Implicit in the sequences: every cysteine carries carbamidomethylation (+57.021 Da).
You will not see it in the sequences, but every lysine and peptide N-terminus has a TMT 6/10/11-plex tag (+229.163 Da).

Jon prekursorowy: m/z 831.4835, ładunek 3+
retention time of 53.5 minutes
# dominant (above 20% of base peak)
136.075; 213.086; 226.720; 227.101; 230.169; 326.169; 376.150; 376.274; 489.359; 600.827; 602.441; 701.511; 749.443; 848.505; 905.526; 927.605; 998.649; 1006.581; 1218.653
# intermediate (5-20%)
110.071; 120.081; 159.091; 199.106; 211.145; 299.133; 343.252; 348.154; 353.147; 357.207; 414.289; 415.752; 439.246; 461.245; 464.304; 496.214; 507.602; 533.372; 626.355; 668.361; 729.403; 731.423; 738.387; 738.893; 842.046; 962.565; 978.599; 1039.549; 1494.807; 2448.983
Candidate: LAFSTVGTPDYIAPEVLLK (prob. 99%)
Elemental formula: C112[13C]8H192N22[15N]2O32 | Error: -2.3 ppm | Intensity explained: 69% | Neutral mass: 2491.429 Da
Annotation: y1 at 376.274; y2 at 489.359; y3 at 602.441; y4 at 701.511; y6 at 927.605; y6^2 at 464.304; y7 at 998.649; b1 at 343.252; b2 at 414.289; b5 at 749.443; b6 at 848.505; b7 at 905.526; b8 at 1006.581; b10 at 1218.653; b12 at 1494.807; b5-H2O at 731.423; int. TP at 199.106; int. PD at 213.086; int. PE at 227.101; int. PEV at 326.169; int. PDY at 376.150; imm(F) at 120.081; imm(Y) at 136.075; cleaved tag at 230.169

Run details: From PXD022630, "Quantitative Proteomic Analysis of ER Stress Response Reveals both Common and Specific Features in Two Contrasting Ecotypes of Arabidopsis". Taxon: Arabidopsis thaliana. Digestion of the proteins employed trypsin. Instrument: Q Exactive (fragmentation by HCD).